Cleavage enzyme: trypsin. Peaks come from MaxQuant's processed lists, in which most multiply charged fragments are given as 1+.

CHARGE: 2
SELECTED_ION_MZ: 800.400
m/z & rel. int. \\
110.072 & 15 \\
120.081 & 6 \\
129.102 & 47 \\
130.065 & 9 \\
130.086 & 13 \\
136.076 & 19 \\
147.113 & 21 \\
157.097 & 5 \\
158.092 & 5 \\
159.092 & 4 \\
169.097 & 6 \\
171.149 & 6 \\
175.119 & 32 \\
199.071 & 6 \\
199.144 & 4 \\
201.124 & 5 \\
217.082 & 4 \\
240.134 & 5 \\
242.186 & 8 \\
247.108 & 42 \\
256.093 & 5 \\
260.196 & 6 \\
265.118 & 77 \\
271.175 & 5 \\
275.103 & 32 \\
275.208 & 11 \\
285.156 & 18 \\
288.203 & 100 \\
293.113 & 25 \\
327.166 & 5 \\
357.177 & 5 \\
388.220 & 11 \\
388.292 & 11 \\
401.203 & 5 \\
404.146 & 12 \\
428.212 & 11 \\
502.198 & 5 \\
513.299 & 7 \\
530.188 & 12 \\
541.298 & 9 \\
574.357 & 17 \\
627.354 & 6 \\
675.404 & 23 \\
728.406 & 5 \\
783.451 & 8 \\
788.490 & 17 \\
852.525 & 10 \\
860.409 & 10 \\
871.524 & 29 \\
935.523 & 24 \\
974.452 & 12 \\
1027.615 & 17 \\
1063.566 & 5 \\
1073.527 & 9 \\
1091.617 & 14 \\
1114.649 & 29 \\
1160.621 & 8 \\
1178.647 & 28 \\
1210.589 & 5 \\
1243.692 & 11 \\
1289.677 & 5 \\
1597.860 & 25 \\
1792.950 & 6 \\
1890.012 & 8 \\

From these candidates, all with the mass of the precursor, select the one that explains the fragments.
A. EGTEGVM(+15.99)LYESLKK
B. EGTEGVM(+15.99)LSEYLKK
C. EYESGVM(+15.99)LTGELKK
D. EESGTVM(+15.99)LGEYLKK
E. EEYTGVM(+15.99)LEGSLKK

Best fit: C
The number of matched b and y ions is 3 for A, 3 for B, 10 for C, 3 for D and 4 for E.

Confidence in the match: 0.99
Labelled peaks:
mz,ion
129.102,y1-H2O
130.086,y1-NH3
136.076,Y immonium
147.113,y1
265.118,a2
275.103,b2-H2O
275.208,y2
293.113,b2
388.292,y3
401.203,int. LTGE
404.146,b3-H2O
574.357,y5
675.404,y6
788.490,y7
871.524,y8-CH4SO
935.523,y8
1027.615,y10-CH4SO
1091.617,y10
1114.649,y11-CH4SO
1178.647,y11
1243.692,y12-CH4SO
1289.677,y12-H2O